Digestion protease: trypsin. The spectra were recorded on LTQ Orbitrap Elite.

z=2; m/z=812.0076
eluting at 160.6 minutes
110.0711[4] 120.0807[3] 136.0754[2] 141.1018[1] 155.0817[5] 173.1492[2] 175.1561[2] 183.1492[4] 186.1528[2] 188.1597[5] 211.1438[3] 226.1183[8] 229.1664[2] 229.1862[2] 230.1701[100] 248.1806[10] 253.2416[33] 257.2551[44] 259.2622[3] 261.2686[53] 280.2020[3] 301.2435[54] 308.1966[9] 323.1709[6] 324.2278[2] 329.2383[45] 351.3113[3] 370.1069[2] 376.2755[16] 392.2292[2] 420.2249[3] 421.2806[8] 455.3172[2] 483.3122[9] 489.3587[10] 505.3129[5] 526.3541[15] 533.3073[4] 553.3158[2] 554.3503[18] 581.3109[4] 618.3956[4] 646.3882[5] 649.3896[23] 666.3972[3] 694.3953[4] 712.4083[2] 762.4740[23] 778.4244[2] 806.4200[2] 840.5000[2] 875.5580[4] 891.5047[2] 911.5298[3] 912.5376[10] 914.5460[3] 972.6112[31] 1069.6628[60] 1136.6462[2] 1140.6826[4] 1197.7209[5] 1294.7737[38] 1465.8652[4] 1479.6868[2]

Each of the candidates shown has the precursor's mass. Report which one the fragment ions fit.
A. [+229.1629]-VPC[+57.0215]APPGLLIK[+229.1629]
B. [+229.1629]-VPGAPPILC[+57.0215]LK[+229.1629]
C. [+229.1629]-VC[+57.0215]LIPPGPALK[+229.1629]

B fits best.

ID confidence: almost certain, 99%
Fragment assignments:
whole tag 230.17
y7+ 1069.66
a1+ 301.24
b1+ 329.24
y10+ 1294.77
y6+ 972.61
y4+ 762.47
y3+ 649.39
b4+ 554.35
y1+ 376.28
a4+ 526.35
y2+ 489.36
b3+ 483.31
internal-PPI 308.20
internal-PPIL 421.28
internal-PGA 226.12
internal-PGAP 323.17
internal-PG 155.08
y9+ 1197.72
internal-PPILC[+57.0215]L 694.40
internal-PI-CO 183.15
internal-PPILC[+57.0215] 581.31
internal-PGAPPI 533.31
y5+ 875.56
internal-PGAPP 420.22
internal-PI 211.14
internal-PIL 324.23
a3+ 455.32